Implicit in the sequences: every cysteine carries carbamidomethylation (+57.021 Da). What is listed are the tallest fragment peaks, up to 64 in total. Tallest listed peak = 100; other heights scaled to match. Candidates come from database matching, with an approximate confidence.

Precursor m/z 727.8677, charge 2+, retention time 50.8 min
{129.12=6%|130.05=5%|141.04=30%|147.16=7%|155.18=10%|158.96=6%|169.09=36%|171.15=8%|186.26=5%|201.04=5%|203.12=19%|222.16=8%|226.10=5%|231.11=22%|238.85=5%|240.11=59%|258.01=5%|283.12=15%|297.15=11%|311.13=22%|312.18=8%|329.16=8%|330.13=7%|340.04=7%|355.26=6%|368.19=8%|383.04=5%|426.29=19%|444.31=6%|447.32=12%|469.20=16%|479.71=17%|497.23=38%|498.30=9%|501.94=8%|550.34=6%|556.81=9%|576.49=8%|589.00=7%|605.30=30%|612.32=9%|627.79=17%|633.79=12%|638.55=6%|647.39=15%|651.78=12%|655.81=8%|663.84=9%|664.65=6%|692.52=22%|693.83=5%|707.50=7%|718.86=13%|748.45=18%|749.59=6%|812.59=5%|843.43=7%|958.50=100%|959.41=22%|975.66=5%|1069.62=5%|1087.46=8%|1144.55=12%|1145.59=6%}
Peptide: APAAGEPLTAEGGWK
Estimated confidence: very strong, 99%
Modified residues: none
Monoisotopic mass: 1453.7201 Da
Cleavages seen: 10 of 14
Neutral mass: 1453.721 Da
Stretches of unproven order: P7-L8, A10-E11, G12-W14
Labelled peaks: 129.12 y1-H2O, 141.04 a2, 147.16 y1, 158.96 Imm-W, 169.09 b2, 222.16 b3-H2O, 240.11 b3, 283.12 a4, 311.13 b4, 368.19 b5, 447.32 y4, 469.20 a6, 479.71 y9²⁺, 497.23 b6, 498.30 b6 iso1, 647.39 y6, 692.52 y14²⁺, 707.50 b8, 718.86 precursor-H2O²⁺, 748.45 y7, 749.59 y7 iso1, 843.43 y8-H2O, 958.50 y9, 959.41 y9 iso1, 1069.62 y10-H2O, 1087.46 y10, 1144.55 y11, 1145.59 y11 iso1

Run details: The study covers Rhizobium sp. Leaf68 and Sphingomonas sp. Leaf257. The digesting enzyme was trypsin. Instrument = Orbitrap Fusion; fragmentation = HCD. Low-resolution MS/MS; allow 0.5 m/z on fragment masses.